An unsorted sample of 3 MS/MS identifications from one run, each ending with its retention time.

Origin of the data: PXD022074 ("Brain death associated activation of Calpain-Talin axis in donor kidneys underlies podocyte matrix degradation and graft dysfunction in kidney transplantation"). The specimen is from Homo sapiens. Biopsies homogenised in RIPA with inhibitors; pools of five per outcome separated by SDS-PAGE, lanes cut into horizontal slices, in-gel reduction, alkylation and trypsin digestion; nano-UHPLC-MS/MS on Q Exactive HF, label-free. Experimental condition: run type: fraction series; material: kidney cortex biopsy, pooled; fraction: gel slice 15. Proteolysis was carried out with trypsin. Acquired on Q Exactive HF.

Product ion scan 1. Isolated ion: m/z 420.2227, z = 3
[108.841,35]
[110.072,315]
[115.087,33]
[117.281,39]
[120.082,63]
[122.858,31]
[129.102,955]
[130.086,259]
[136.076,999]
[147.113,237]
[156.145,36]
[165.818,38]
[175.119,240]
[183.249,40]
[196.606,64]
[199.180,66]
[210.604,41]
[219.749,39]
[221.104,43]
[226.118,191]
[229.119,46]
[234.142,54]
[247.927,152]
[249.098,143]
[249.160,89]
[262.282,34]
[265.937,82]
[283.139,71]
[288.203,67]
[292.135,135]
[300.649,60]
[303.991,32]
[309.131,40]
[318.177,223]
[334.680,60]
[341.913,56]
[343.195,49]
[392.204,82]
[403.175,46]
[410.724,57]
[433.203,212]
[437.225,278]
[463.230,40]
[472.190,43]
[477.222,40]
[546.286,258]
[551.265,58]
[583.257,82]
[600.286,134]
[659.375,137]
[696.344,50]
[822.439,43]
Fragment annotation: 147.113 y1, 318.177 y3, 433.203 y4, 546.286 y5, 659.375 y6, 822.439 y7, 437.225 b4, 600.286 b5, 300.649 b5^2, 129.102 y1-H2O, 130.086 y1-NH3, 283.139 b3-NH3, 210.604 b4-NH3^2, 583.257 b5-NH3, 292.135 b5-NH3^2, 696.344 b6-NH3, 229.119 LN[Deamidated] internal, 309.131 GNH internal, 472.190 GNHY internal, 110.072 imm. H, 136.076 imm. Y
Interpretation: KGNHYILN[Deamidated]GNK (very high, 98%)
Retention time: 24.4 min

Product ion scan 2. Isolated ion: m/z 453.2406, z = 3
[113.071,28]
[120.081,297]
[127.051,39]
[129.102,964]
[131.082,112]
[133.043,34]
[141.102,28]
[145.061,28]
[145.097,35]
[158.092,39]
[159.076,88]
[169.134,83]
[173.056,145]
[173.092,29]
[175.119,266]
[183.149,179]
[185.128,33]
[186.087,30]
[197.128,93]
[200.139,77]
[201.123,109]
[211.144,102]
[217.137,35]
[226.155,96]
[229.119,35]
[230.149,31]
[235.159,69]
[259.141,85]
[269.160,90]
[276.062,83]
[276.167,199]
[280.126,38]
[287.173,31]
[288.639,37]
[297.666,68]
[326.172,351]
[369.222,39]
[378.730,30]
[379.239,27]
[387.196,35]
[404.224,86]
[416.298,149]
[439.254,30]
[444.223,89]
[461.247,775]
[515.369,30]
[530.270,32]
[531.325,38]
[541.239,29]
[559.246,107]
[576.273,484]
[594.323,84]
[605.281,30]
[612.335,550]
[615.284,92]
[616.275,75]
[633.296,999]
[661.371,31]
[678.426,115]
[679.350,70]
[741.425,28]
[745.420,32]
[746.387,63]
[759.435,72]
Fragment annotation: 175.119 y1, 276.167 y2, 404.224 y3, 461.247 y4, 576.273 y5, 288.639 y5^2, 633.296 y6, 746.387 y7, 159.076 b2, 287.173 b3, 612.335 b6, 158.092 y1-NH3, 259.141 y2-NH3, 387.196 y3-NH3, 444.223 y4-NH3, 559.246 y5-NH3, 280.126 y5-NH3^2, 615.284 y6-H2O, 616.275 y6-NH3, 269.160 b3-H2O, 594.323 b6-H2O, 297.666 b6-H2O^2, 131.082 a2, 145.061 GN[Deamidated]-CO internal, 173.056 GN[Deamidated] internal, 183.149 PI-CO internal, 186.087 GQ internal, 201.123 ID-CO internal, 211.144 PI internal, 226.155 KP internal, 229.119 ID internal, 230.149 TK internal, 326.172 PID internal, 439.254 PIDL internal
Interpretation: GTKPIDLGN[Deamidated]GQTR (very high, 99%)
Retention time: 29.2 min

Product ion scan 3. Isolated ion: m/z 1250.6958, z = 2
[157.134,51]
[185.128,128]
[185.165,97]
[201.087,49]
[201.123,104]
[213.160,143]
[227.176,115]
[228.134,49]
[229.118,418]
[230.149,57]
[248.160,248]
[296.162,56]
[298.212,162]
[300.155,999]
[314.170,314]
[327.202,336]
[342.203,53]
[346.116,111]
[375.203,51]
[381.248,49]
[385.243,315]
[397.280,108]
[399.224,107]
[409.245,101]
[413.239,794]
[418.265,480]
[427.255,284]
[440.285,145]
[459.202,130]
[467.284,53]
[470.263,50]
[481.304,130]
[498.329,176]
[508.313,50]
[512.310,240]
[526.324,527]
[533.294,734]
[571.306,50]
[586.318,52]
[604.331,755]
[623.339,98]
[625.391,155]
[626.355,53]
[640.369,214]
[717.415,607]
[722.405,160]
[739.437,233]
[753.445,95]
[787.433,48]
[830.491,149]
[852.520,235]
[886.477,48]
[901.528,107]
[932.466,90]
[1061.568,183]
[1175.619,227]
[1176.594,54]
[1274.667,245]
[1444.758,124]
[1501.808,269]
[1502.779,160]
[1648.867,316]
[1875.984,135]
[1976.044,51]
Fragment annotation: 248.160 y2, 418.265 y4, 533.294 y5, 604.331 y6, 717.415 y7, 830.491 y8, 901.528 y9, 1061.568 y10, 1175.619 y11, 1274.667 y12, 1501.808 y15, 1648.867 y16, 1875.984 y18, 229.118 b2, 300.155 b3, 413.239 b4, 526.324 b5, 625.391 b6, 739.437 b7, 852.520 b8, 230.149 y2-H2O, 586.318 y6-H2O, 508.313 b5-H2O, 722.405 b7-NH3, 201.123 a2, 385.243 a4, 498.329 a5, 157.134 AI-CO internal, 185.128 AI internal, 185.165 LV-CO internal, 201.087 EA internal, 213.160 LV internal, 227.176 IL internal, 228.134 NI internal, 296.162 EAI-H2O internal, 298.212 AIL internal, 314.170 EAI internal, 327.202 LVN internal, 346.116 NC[Carbamidomethyl]A internal, 375.203 NIF internal, 397.280 AILV internal, 427.255 EAIL internal, 440.285 ILVN internal, 459.202 NC[Carbamidomethyl]AI internal
Interpretation: VEAILVNIFGGIVNC[Carbamidomethyl]AIIAN[Deamidated]GITK (very high, 99%)
Retention time: 78.9 min